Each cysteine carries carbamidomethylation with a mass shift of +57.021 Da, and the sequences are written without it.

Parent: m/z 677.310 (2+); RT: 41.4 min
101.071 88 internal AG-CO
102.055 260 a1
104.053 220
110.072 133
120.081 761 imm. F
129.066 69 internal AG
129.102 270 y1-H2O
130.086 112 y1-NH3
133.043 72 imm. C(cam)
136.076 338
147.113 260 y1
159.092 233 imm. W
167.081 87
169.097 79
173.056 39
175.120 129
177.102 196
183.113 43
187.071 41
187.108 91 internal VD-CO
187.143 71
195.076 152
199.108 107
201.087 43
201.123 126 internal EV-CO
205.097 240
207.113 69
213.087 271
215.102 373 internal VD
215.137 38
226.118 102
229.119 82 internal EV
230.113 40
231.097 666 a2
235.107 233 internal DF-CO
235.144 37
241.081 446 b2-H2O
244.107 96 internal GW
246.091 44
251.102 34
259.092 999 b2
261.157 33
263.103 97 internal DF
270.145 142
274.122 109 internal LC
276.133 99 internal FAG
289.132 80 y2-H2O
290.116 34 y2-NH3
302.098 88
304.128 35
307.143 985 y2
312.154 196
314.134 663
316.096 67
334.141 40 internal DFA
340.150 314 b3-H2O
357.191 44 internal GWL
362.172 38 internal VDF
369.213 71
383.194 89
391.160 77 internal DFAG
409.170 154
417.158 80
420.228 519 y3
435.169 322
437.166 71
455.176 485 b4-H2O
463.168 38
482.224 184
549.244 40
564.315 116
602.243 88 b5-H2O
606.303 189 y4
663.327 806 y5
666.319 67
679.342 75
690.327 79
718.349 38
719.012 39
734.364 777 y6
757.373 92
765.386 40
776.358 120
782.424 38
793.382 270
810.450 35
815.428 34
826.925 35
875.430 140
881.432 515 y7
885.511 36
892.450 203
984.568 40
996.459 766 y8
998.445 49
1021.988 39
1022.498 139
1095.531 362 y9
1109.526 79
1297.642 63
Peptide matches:
  EEVDFAGWLCK [99%]
Modified residues: only the fixed ones
Molecular formula: C61H88N14O19S
Intensity explained: 64%
Bond coverage: 9 of 10
From protein: Dual specificity mitogen-activated protein kinase kinase 2 (MAP2K2, P36507)
Protein positions: 375-385
Taxon: Homo sapiens
Residues whose order the peaks leave open: none

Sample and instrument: Derived from Homo sapiens. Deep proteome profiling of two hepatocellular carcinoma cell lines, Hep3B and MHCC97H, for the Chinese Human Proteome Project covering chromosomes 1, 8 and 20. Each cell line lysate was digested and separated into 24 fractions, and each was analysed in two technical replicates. Sample conditions: run type: fraction series; strain: Hep3B; material: cells; health: hepatocellular carcinoma; method: Q Exactive, data-dependent LC-MS/MS; fraction: fraction 6. These are HCD spectra.